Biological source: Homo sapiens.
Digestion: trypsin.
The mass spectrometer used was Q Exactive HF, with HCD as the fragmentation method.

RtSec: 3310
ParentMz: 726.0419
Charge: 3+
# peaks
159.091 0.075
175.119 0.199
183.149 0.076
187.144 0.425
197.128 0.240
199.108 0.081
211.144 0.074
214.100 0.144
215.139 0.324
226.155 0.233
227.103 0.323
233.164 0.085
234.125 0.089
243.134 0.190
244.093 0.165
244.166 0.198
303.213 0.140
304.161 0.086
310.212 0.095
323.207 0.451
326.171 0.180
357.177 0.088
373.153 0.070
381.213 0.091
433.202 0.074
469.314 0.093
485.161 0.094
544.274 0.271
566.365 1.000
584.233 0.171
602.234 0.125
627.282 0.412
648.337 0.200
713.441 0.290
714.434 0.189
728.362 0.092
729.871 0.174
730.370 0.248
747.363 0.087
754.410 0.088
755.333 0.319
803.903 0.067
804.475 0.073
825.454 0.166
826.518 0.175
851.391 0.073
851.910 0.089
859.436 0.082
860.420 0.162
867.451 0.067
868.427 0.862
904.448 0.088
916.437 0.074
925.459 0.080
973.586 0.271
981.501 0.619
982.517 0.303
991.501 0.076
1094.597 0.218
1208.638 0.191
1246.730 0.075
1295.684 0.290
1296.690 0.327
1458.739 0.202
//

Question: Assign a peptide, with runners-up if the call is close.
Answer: LTLENFYSNLILQH(+57.02)EER, fairly confident

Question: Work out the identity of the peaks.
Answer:
y1: 175.119
a2: 187.144
b2-H2O: 197.128
b2: 215.139
int LE: 243.134
int EN: 244.093
y2: 304.161
b3-H2O: 310.212
int LEN: 357.177
y3: 433.202
y4: 627.282
y10 2+: 648.337
y11 2+: 729.871
y11 2+ iso1: 730.370
y5: 755.333
y6-NH3: 851.391
y13-NH3 2+: 851.910
y13 2+: 860.420
y6: 868.427
y14-NH3 2+: 916.437
y7: 981.501
y8: 1094.597
y9: 1208.638
y10: 1295.684
y10 iso1: 1296.690
y11: 1458.739

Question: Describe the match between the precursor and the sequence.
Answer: The mass error is +3.6 ppm, as the calculated m/z is 726.0393.

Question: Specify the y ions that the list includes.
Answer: y1, y2, y3, y4, y5, y6, y7, y8, y9, y10, y11 and y13.

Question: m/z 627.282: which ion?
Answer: The m/z 627.282 peak is y4, meaning the last 4 residues (HEER), charge 1+.